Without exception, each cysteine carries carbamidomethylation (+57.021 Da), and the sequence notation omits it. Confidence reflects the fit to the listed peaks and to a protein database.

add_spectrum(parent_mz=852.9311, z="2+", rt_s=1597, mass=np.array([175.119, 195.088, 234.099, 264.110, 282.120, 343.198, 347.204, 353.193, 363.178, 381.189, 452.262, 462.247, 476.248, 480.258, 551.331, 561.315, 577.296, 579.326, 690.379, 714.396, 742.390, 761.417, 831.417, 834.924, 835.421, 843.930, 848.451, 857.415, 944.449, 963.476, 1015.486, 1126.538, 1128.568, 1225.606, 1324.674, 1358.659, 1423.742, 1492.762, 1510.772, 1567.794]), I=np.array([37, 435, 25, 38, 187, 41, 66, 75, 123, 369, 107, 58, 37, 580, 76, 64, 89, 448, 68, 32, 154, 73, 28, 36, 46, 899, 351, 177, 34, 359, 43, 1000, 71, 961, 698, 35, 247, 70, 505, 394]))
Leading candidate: HGSVVVYDSALTETAR
Chance of being right: 0.99
Other possibilities: -
Modifications: none
Elemental formula: C73H117N21O26
Theoretical neutral mass: 1703.8479 Da
Precursor mass error: -0.1 ppm
Cleavages seen: 14 of 15
Protein: T4-like virus tail tube protein gp19 (FEAC_09130, A0A0D8FVS7)
Species: Ferrimicrobium acidiphilum
Residues the ladder does not order: T14-A15
Annotation: 175.119 y1; 195.088 b2; 264.110 b3-H2O; 282.120 b3; 343.198 GSVV internal; 347.204 y3; 353.193 a4; 363.178 b4-H2O; 381.189 b4; 452.262 a5; 462.247 b5-H2O; 476.248 y4; 480.258 b5; 551.331 a6; 561.315 b6-H2O; 577.296 y5; 579.326 b6; 690.379 y6; 714.396 a7; 742.390 b7; 761.417 y7; 831.417 y8-NH3; 843.930 p-H2O²⁺; 848.451 y8; 857.415 b8; 944.449 b9; 963.476 y9; 1015.486 b10; 1126.538 y10; 1128.568 b11; 1225.606 y11; 1324.674 y12; 1358.659 b13; 1423.742 y13; 1492.762 y14-H2O; 1510.772 y14; 1567.794 y15

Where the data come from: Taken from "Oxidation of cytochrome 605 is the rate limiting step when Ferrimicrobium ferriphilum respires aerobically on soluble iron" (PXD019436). Source organism: Ferrimicrobium acidiphilum DSM 19497. Digestion was done with trypsin. The mass spectrometer used was Orbitrap Fusion, with HCD as the fragmentation method.